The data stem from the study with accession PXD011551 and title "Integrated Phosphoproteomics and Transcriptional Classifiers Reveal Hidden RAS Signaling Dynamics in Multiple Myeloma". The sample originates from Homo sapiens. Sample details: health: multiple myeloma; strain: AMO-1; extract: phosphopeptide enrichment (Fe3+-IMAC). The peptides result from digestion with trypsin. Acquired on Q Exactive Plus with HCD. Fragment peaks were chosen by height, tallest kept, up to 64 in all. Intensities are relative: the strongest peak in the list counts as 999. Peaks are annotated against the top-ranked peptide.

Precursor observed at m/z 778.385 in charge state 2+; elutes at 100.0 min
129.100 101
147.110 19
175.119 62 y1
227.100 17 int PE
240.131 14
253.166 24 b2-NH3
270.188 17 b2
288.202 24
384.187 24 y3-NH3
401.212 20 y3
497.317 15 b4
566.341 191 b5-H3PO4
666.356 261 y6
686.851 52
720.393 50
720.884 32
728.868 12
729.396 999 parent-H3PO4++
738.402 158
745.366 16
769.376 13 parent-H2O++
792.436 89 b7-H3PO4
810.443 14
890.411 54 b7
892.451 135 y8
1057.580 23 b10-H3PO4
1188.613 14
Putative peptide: LRVQS(+79.97)PEPPAPER, almost certain
Molecular formula: C64H107N20O23P | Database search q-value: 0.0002 | Protein's organism: Homo sapiens | Measured neutral mass: 1554.755 Da | Order not fixed by the main ion series: L1-R2, V3-Q4, P6-E7, P8-A10, P11-E12